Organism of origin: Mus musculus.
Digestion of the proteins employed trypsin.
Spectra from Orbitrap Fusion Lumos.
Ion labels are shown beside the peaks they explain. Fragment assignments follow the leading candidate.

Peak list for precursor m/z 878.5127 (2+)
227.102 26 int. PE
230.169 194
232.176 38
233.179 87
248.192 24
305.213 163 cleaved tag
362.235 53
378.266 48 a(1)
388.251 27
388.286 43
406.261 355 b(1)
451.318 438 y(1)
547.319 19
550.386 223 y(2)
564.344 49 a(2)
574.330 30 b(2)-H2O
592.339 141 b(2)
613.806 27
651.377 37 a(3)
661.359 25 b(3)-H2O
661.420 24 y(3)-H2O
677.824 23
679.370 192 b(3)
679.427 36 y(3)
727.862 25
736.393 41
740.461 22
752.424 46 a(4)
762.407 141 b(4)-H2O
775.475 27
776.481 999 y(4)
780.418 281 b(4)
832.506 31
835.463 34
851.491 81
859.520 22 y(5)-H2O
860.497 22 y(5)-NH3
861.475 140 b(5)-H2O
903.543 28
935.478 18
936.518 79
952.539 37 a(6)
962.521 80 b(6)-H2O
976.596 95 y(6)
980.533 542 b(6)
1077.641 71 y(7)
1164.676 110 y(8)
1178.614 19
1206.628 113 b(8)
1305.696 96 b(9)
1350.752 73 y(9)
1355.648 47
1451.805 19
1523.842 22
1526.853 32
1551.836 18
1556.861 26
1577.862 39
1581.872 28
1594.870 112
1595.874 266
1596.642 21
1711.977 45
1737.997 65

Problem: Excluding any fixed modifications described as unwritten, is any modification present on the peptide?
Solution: Yes, it bears a TMTpro tag on the N-terminus and a TMTpro tag on K10.

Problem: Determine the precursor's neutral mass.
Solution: It is 1755.011 Da, since (m/z − 1.00728) × 2 gives that value.

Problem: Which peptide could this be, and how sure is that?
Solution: (tmtpro)-TWSTVTPEVK(tmtpro) (confidence 0.99)

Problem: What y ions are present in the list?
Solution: y1, y2, y3, y4, y6, y7, y8 and y9.

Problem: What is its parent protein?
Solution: Titin (Ttn, A2ASS6), residues 20533 to 20542.